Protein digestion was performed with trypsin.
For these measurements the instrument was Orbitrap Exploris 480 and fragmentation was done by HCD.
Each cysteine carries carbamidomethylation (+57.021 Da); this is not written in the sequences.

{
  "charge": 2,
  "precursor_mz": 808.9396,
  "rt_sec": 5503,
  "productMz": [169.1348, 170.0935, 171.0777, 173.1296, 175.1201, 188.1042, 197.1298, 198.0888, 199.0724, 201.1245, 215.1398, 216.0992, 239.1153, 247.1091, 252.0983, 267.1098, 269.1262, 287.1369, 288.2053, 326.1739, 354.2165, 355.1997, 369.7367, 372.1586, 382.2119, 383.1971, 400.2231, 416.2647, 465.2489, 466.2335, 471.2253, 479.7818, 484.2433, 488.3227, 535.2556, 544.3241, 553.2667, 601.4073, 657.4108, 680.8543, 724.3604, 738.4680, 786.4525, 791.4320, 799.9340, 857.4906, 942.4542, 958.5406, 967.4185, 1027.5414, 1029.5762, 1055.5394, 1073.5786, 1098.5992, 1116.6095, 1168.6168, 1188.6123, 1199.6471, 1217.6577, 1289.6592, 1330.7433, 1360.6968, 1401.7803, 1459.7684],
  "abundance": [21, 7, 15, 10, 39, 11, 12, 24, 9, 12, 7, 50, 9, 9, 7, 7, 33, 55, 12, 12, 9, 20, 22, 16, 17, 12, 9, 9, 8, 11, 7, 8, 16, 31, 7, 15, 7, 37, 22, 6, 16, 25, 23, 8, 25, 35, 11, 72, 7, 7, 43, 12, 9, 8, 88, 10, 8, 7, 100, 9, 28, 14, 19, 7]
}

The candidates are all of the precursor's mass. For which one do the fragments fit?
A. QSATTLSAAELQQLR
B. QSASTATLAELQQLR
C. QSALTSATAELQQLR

C = QSALTSATAELQQLR. Per candidate, the matched b and y ions number 11 for A, 11 for B and 16 for C.

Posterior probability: 99%
Annotation: 175.12 y(1)+ | 188.10 a(2)+ | 197.13 int. LT-H2O | 198.09 b(2)-H2O+ | 199.07 b(2)-NH3+ | 215.14 int. LT | 216.10 b(2)+ | 269.13 b(3)-H2O+ | 287.14 b(3)+ | 288.21 y(2)+ | 382.21 b(4)-H2O+ | 383.20 b(4)-NH3+ | 400.22 b(4)+ | 416.26 y(3)+ | 484.24 b(5)-NH3+ | 544.32 y(4)+ | 657.41 y(5)+ | 786.45 y(6)+ | 799.93 precursor-H2O++ | 857.49 y(7)+ | 942.45 b(10)-H2O+ | 958.54 y(8)+ | 1029.58 y(9)+ | 1055.54 b(11)-H2O+ | 1098.60 y(10)-H2O+ | 1116.61 y(10)+ | 1199.65 y(11)-H2O+ | 1217.66 y(11)+ | 1330.74 y(12)+ | 1401.78 y(13)+